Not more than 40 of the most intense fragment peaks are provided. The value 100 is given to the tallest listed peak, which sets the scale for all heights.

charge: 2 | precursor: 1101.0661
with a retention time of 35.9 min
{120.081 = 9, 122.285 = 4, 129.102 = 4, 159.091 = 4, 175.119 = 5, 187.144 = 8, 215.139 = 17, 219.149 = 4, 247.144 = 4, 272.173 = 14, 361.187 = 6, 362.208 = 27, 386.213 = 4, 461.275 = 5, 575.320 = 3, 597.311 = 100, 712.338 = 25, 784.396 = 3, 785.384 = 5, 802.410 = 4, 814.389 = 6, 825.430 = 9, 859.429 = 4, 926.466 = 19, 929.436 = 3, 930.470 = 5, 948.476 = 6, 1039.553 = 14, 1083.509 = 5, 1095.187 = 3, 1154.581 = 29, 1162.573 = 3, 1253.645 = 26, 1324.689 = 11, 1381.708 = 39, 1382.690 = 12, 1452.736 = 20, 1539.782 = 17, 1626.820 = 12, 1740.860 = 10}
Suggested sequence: TLFVNSSAGAVDLTLDPNNPR (prob. 99%)
Mods: none
Formula: C95H153N27O33
Intensity explained: 90%
Bond coverage: 18 of 20
Source protein: Glycosyl hydrolase BNR repeat-containing protein (Celly_1541, F0R9N3)
Position in protein: 186-206
Species: Cellulophaga lytica
Measured neutral mass: 2200.118 Da
Residues whose order the peaks leave open: T1-L2, P17-N18
Ions assigned: 120.08 -> immonium F, 175.12 -> y1, 187.14 -> a2, 215.14 -> b2, 219.15 -> internal-FV-CO, 247.14 -> internal-FV, 272.17 -> y2, 361.19 -> internal-FVN, 362.21 -> b3, 386.21 -> y3, 461.28 -> b4, 575.32 -> b5, 597.31 -> y5, 712.34 -> y6, 802.41 -> b8-H2O, 825.43 -> y7, 859.43 -> b9-H2O, 926.47 -> y8, 930.47 -> b10-H2O, 948.48 -> b10, 1039.55 -> y9, 1154.58 -> y10, 1162.57 -> b12, 1253.65 -> y11, 1324.69 -> y12, 1381.71 -> y13, 1452.74 -> y14, 1539.78 -> y15, 1626.82 -> y16, 1740.86 -> y17

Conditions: The study covers Cellulophaga lytica and Pseudosulfitobacter pseudonitzschiae. Conditions of this sample: material: cells from agar colonies; medium: RMAR agar (1.2% agar). Digest: trypsin. For these measurements the instrument was Orbitrap Exploris 480 and fragmentation was done by HCD.